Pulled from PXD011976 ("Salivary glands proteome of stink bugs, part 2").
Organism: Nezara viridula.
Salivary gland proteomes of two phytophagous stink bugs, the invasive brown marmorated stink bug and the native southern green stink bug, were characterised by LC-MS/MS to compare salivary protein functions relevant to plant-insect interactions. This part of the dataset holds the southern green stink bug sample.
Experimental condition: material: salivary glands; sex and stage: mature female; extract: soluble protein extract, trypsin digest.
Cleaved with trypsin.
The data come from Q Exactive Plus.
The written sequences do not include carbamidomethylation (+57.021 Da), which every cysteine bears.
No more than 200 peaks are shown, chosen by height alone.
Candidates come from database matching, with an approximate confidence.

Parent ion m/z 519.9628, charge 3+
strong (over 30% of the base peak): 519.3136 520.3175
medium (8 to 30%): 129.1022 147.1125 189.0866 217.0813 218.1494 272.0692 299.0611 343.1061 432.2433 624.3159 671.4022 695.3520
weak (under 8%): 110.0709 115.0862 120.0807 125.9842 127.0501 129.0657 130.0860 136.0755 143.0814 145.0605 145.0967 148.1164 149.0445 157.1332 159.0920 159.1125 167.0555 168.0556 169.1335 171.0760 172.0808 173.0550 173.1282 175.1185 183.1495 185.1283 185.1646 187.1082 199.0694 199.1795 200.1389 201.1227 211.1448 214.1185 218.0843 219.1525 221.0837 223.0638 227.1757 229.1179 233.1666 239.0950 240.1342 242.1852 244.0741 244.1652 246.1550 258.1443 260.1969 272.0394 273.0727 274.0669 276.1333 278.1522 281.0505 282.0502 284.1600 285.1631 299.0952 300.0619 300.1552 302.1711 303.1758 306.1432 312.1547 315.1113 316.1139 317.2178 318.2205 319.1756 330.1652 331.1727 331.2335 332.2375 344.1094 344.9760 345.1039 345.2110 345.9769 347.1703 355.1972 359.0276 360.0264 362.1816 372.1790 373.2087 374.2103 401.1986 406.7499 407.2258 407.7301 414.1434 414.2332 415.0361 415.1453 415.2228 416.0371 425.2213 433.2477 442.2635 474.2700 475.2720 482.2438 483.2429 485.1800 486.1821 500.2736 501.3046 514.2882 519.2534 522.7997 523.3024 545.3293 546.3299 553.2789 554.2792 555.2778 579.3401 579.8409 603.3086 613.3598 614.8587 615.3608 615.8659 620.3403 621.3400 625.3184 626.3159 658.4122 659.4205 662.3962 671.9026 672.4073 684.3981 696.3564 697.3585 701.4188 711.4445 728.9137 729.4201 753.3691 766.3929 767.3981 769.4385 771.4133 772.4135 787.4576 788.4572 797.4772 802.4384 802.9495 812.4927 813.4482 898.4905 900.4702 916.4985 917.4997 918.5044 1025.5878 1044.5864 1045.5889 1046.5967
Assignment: TDLALKEELIN(+0.98)GIK
Certainty: 99%
Other contenders: nothing close
Calculated mass: 1556.8661 Da | Error: +0.3 ppm | Matched intensity: 32% | Cleavages seen: 13 of 13 | Measured neutral mass: 1556.867 Da | Order not shown by the fragments: none
Annotation: y1 at 147.1125, y2 at 260.1969, y3 at 317.2178, y3++ at 159.1125, y4 at 432.2433, y5 at 545.3293, y6 at 658.4122, y7 at 787.4576, y8 at 916.4985, y9 at 1044.5864, y9++ at 522.7997, y10++ at 579.3401, y11++ at 614.8587, y12++ at 671.4022, y13++ at 728.9137, b2 at 217.0813, b3 at 330.1652, b4 at 401.1986, b5 at 514.2882, b8 at 900.4702, y1-H2O at 129.1022, y1-NH3 at 130.0860, y2-H2O at 242.1852, y4-H2O at 414.2332, y4-NH3 at 415.2228, y7-H2O at 769.4385, y8-H2O at 898.4905, y12-H2O++ at 662.3962, b2-H2O at 199.0694, b3-H2O at 312.1547, a2 at 189.0866, a3 at 302.1711, a4 at 373.2087, internal DLA at 300.1552, internal EEL at 372.1790, internal ALKE at 442.2635, internal LKEE at 500.2736, y1 M+1 at 148.1164, b2 M+1 at 218.0843, a3 M+1 at 303.1758, y3 M+1 at 318.2205, a4 M+1 at 374.2103, y4 M+1 at 433.2477, y9++ M+1 at 523.3024, y5 M+1 at 546.3299, y10++ M+1 at 579.8409, y11++ M+1 at 615.3608, y11++ M+2 at 615.8659, y6 M+1 at 659.4205, y12++ M+1 at 671.9026, y12++ M+2 at 672.4073, y13++ M+1 at 729.4201, y7 M+1 at 788.4572, y8 M+1 at 917.4997, y8 M+2 at 918.5044, y9 M+1 at 1045.5889, y9 M+2 at 1046.5967